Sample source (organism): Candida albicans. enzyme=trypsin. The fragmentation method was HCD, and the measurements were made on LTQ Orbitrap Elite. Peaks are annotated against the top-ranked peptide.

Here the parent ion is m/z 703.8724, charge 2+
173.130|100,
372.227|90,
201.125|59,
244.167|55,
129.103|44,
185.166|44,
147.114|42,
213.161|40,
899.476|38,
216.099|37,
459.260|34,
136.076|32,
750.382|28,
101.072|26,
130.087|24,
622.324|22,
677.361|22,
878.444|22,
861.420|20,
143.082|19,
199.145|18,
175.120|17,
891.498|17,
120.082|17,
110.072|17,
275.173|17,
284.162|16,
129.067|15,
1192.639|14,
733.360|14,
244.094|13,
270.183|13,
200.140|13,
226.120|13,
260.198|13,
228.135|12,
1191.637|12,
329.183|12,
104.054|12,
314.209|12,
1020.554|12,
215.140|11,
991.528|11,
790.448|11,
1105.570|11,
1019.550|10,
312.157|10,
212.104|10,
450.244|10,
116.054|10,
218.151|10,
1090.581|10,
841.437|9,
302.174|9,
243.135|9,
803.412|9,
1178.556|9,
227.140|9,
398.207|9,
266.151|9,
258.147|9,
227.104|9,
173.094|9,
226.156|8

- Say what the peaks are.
  147.114 is y1 +K; 218.151 is y2 +A; 275.173 is y3 +G; 372.227 is y4 +P; 459.260 is y5 +S; 622.324 is y6 +Y; 750.382 is y7 +Q; 878.444 is y8 +Q; 991.528 is y9 +L; 1105.570 is y10 +N; 201.125 is b2 +SL; 302.174 is b3 +T; 129.103 is y1-H2O; 130.087 is y1-NH3; 200.140 is y2-H2O; 258.147 is y3-NH3; 733.360 is y7-NH3; 861.420 is y8-NH3; 284.162 is b3-H2O; 398.207 is b4-H2O; 173.130 is a2; 129.067 is internal GA; 215.140 is internal LT; 216.099 is internal TN; 226.120 is internal PGA; 228.135 is internal NL; 329.183 is internal LTN; 101.072 is immonium Q; 136.076 is immonium Y

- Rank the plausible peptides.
  SLTNLQQYSPGAK [very high]
Apparently also in the isolation window: IVTAQTISGTGSLR, charge 2, m/z 702.40; its peaks: 175.120 is y1; 213.161 is b2; 314.209 is b3; 677.361 is y7; 790.448 is y8; 891.498 is y9; 1019.550 is y10; 1191.637 is y12